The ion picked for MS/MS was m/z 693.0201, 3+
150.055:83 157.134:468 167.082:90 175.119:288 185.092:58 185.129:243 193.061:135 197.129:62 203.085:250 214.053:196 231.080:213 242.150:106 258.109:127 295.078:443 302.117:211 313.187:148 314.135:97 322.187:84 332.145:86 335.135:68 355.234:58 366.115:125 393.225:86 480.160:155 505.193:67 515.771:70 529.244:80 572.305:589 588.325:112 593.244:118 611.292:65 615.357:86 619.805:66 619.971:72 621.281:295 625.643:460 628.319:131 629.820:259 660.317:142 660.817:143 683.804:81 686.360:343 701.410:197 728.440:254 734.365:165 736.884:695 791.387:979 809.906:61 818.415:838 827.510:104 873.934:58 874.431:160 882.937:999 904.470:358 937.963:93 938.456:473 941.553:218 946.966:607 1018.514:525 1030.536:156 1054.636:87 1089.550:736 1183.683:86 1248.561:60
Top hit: ALQEYTLDNRGDIGAWVR
Confidence in the match: 99%
Not ruled out: n/a
Elemental formula: C91H141N27O29; Theoretical neutral mass: 2076.0389 Da; Explained intensity: 46%; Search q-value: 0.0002; Order not fixed by the main ion series: A1-L2, N9-D12, G14-V17
Assignments: 157.134 a2 | 175.119 y1 | 185.129 b2 | 242.150 int(LQ) | 258.109 int(QE) | 313.187 b3 | 572.305 y10^2 | 588.325 y5 | 629.820 y11^2 | 686.360 y12^2 | 701.410 y6 | 736.884 y13^2 | 809.906 y14-17^2 | 818.415 y14^2 | 873.934 y15-18^2 | 874.431 y15-17^2 | 882.937 y15^2 | 937.963 y16-18^2 | 938.456 y16-17^2 | 946.966 y16^2
Looks chimeric with: M[+15.9949]M[+15.9949]ANLGLC[+125.0477]AFR (2+), giving 295.078 b2 | 322.187 y2 | 366.115 b3 | 393.225 y3 | 480.160 b4 | 593.244 b5 | 621.281 y4 | 734.365 y5 | 791.387 y6 | 904.470 y7 | 1018.514 y8 | 1089.550 y9

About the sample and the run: Biological source: Drosophila melanogaster. Conditions of this sample: strain: S2R+; material: cells; genotype: control knockdown (lacZ dsRNA). The peptides result from digestion with trypsin. Instrument: Q Exactive Plus; fragmentation: HCD.